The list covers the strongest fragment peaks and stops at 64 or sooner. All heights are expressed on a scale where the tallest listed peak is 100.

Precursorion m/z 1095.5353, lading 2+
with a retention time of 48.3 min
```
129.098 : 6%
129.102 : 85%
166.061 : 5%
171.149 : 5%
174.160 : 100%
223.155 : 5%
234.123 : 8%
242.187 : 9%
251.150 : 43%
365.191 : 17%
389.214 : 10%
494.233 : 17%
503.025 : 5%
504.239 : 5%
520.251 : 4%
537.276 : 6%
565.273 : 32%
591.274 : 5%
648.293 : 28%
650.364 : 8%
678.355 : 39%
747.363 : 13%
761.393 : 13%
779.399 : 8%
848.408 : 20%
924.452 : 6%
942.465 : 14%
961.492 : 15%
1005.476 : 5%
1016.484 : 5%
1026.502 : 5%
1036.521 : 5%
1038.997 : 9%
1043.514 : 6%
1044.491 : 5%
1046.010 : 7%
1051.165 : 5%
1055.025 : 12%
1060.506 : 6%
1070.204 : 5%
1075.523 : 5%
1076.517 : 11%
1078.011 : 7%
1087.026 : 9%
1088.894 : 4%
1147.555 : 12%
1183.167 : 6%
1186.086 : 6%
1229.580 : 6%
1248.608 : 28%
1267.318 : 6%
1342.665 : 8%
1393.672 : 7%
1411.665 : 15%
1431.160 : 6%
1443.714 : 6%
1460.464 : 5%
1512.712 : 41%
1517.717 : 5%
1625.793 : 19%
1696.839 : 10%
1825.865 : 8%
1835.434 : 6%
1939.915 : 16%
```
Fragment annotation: 389.214: y3 | 504.239: y4 | 591.274: y5 | 648.293: y6 | 747.363: y7 | 848.408: y8 | 961.492: y9 | 1076.517: y10 | 1147.555: y11 | 1248.608: y12 | 1411.665: y13 | 1512.712: y14 | 1625.793: y15 | 1696.839: y16 | 1825.865: y17 | 1939.915: y18 | 1038.997: y19^2 | 251.150: b2 | 365.191: b3 | 494.233: b4 | 565.273: b5 | 678.355: b6 | 779.399: b7 | 942.465: b8 | 1043.514: b9 | 1229.580: b11 | 1342.665: b12 | 1443.714: b13 | 129.102: y1-H2O | 1393.672: y13-H2O | 761.393: b7-H2O | 924.452: b8-H2O | 223.155: a2 | 537.276: a5 | 650.364: a6 | 1087.026: p-NH3^2
Likeliest peptide: LHNEAITYTADITVGSDNQK (0.99)
Modified residues: none
Matched intensity: 70%
Backbone bonds with an ion: 17 of 19
Protein: Secreted aspartic protease 5 (SAP5, P43094)
Species: Candida albicans
Measured neutral mass: 2189.056 Da
Termini: one end was not made by the enzyme

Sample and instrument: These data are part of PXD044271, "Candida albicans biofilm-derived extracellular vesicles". The sample derives from Candida albicans. The protease here was trypsin. Recorded on Q Exactive HF.